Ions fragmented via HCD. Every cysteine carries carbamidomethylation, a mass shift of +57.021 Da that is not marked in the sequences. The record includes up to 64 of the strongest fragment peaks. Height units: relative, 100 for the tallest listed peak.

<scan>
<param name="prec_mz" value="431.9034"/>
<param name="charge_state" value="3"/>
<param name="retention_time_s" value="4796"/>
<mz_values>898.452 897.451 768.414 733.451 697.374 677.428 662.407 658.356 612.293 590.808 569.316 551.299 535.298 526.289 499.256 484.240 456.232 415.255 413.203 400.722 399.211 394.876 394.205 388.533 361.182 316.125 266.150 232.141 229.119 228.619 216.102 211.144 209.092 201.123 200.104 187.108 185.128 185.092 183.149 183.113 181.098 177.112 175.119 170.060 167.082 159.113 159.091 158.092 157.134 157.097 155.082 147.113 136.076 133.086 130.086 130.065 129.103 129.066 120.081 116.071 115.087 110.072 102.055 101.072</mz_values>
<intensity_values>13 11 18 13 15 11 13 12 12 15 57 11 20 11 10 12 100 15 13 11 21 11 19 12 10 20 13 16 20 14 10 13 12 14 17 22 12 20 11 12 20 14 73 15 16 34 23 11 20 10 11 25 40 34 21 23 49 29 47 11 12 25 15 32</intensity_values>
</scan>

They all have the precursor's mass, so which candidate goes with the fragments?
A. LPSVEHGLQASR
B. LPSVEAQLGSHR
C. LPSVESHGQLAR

(B)
Ion types: b and y; matched: 6 for A, 11 for B and 6 for C.

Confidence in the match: near certain, 99%
Fragment assignments: y4+ (456.232) | y1+ (175.119) | y5+ (569.316) | immonium Q (101.072) | immonium H (110.072) | y3+ (399.211) | y11+++ (394.205) | y7+ (768.414) | immonium E (102.055) | y11++ (590.808) | y6+ (697.374) | y4++ (228.619) | b2+ (211.144) | PSVE internal (413.203) | PSVEA internal (484.240) | b5+ (526.289) | a2+ (183.149) | y8+ (897.451) | y1-NH3+ (158.092)